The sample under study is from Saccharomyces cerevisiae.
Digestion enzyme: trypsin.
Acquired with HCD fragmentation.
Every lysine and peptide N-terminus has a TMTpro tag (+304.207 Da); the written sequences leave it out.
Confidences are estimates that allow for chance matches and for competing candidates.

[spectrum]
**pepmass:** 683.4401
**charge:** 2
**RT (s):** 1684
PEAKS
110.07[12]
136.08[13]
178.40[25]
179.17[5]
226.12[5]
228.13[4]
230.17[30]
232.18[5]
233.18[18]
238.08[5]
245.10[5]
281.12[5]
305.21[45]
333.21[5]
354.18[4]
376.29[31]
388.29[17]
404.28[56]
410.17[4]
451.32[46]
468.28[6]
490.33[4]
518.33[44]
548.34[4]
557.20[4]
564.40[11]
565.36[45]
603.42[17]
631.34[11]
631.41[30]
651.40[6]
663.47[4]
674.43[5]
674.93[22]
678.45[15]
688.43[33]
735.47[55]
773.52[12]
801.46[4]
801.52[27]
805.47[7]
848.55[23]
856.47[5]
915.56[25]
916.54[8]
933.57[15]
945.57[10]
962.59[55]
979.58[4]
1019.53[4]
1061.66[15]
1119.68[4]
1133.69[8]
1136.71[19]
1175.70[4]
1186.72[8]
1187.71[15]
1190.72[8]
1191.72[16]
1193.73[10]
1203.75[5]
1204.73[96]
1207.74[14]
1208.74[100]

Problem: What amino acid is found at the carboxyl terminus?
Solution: Residue: lysine (K).

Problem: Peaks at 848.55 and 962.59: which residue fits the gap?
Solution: The spacing of 114.04 matches asparagine (N), whose residue mass is 114.04.

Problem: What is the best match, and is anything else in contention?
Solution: VNLGLNK (0.99)

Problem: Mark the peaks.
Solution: internal-NL 228.13 | cleaved tag 305.21 | a1 376.29 | b1 404.28 | y1 451.32 | a2 490.33 | b2 518.33 | y2-NH3 548.34 | y2 565.36 | a3 603.42 | b3 631.41 | parent-H2O²⁺ 674.43 | parent-NH3²⁺ 674.93 | y3 678.45 | b4 688.43 | y4 735.47 | a5 773.52 | b5 801.52 | y5 848.55 | b6 915.56 | y6-NH3 945.57 | y6 962.59

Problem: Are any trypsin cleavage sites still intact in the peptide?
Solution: Missed cleavages: none.

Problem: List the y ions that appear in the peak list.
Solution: y1, y2, y3, y4, y5 and y6.